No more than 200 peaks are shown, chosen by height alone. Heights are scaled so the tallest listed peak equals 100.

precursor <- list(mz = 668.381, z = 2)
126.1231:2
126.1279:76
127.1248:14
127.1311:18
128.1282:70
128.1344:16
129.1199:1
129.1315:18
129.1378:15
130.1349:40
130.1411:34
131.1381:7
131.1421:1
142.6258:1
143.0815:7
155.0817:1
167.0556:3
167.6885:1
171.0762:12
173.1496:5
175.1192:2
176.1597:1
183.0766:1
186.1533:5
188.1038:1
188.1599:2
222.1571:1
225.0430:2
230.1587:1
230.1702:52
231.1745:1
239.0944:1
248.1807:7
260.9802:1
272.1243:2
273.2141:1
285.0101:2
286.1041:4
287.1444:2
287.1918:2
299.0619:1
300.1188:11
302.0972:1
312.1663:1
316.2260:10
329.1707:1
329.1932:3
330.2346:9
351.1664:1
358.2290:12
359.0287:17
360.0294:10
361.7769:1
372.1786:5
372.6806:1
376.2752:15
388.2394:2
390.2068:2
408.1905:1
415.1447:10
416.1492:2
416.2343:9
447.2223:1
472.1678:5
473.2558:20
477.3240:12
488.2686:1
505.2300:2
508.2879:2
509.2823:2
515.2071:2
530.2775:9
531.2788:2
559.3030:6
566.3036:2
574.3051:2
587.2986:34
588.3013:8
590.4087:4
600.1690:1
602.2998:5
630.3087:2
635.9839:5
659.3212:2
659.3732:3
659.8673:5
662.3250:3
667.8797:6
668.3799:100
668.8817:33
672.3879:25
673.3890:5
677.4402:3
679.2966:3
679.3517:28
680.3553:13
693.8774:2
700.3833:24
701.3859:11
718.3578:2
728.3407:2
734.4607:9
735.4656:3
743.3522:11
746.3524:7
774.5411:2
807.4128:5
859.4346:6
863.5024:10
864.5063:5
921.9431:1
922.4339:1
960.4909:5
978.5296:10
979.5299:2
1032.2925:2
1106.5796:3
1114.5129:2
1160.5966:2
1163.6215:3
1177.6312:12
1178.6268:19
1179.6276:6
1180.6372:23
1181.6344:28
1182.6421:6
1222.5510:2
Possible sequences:
1) [+229.1629]-QDEGSLTK[+229.1629] (0.99)
Modifications: a TMT 6/10/11-plex tag on the N-terminus and a TMT 6/10/11-plex tag on K8
Formula: C51[13C]8H100N12[15N]2O20
Theoretical neutral mass: 1334.7447 Da
Bonds covered: 7 of 7
Protein's organism: Homo sapiens
Observed mass: 1334.747 Da
Residues the ladder does not order: none
Peak identities: 668.3799 [parent^2+], 126.1279 [tag reporter], 128.1282 [tag reporter], 230.1702 [cleaved tag], 130.1349 [tag reporter], 130.1411 [tag reporter], 668.8817 [parent^2+ isotope], 473.2558 [b_2], 129.1315 [tag reporter], 127.1311 [tag reporter], 128.1344 [tag reporter], 129.1378 [tag reporter], 376.2752 [y_1], 127.1248 [tag reporter], 477.3240 [y_2], 358.2290 [b_1], 863.5024 [y_6], 978.5296 [y_7], 330.2346 [a_1], 734.4607 [y_5], 131.1381 [tag reporter], 746.3524 [b_5], 859.4346 [b_6], 960.4909 [b_7], 659.8673 [parent-17^2+], 602.2998 [b_3], 864.5063 [y_6 isotope], 590.4087 [y_3], 677.4402 [y_4], 659.3732 [parent-18^2+], 735.4656 [y_5 isotope], 574.3051 [a_3], 979.5299 [y_7 isotope], 728.3407 [b_5-18], 659.3212 [b_4], 718.3578 [a_5], 126.1231 [tag reporter], 302.0972 [DEG internal], 231.1745 [cleaved tag isotope], 131.1421 [tag reporter]

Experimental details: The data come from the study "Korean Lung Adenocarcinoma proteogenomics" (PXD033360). The biological source of the sample is Homo sapiens. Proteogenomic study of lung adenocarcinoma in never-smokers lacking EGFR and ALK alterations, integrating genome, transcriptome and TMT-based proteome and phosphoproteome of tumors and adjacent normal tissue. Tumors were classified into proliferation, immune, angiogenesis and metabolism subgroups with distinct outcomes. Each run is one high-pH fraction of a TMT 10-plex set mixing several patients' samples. Experimental condition: material: lung tissue; clinical group: never-smoker lung adenocarcinoma without EGFR or ALK alteration; extract: tryptic peptides, high-pH reversed-phase fraction, global proteome; fraction: 23. Proteolysis was carried out with trypsin. Instrument: Q Exactive, HCD.